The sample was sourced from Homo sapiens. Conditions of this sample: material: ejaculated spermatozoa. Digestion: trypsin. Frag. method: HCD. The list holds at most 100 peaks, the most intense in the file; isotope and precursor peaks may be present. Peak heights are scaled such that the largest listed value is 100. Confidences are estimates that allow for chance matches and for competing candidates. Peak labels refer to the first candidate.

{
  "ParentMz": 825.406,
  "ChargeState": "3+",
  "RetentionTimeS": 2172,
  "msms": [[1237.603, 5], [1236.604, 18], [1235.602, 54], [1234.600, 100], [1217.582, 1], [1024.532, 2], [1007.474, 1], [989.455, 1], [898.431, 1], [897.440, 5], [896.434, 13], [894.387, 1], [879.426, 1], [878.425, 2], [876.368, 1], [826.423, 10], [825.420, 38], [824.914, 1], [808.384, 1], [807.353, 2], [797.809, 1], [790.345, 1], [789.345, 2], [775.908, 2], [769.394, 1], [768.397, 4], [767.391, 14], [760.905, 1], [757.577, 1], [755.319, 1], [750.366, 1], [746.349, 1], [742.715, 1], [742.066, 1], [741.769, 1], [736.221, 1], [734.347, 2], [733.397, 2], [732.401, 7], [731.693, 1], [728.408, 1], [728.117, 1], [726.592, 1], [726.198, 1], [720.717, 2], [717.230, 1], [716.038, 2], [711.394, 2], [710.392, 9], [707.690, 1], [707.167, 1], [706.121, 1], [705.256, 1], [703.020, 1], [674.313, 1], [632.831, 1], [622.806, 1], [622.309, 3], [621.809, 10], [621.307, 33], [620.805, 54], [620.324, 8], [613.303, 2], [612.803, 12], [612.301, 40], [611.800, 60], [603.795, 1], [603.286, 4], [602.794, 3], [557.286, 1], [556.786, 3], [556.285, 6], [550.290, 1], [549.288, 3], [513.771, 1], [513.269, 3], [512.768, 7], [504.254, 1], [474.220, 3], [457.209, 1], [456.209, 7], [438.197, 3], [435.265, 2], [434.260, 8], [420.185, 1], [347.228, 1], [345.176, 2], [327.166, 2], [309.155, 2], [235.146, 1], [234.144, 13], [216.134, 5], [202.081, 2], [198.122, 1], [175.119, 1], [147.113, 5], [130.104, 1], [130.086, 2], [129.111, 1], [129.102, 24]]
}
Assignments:
ion	m/z
y1+ +K	147.113
y2+ +S	234.144
y3+ +I	347.228
y4+ +S	434.260
y5+ +D	549.288
y6+ +A	620.324
y7+ +F	767.391
y8+ +E	896.434
y9+ +K	1024.532
y9++	512.768
y10++ +S	556.285
y11++ +E	620.805
b2+ +SK	216.134
y1-H2O+	129.102
y1-NH3+	130.086
y7-NH3+	750.366
y8-H2O+	878.425
y9-NH3++	504.254
y11-H2O++	611.800
b2-H2O+	198.122
internal ESK-H2O	327.166
internal ESK	345.176
internal ESKE	474.220
y1-H2O+ 13C	130.104
y2+ 13C	235.146
y4+ 13C	435.265
y9++ 13C	513.269
y9++ 13C2	513.771
y5+ 13C	550.290
y10++ 13C	556.786
y10++ 13C2	557.286
y11-H2O++ 13C	612.301
y11-H2O++ 13C2	612.803
y11-H2O++ 13C3	613.303
y11++ 13C	621.307
y11++ 13C2	621.809
y11++ 13C3	622.309
y7+ 13C	768.397
y7+ 13C2	769.394
y8-H2O+ 13C	879.426
y8+ 13C	897.440
Candidate: SKSGDKQMSQRESKEFADSISK as its M+1 isotope
Estimated confidence: probable
Formula: C101H169N31O39S
From protein: A-kinase anchor protein 4 (AKAP4, Q5JQC9)
Precursor neutral mass: 2473.196 Da (M+1 peak)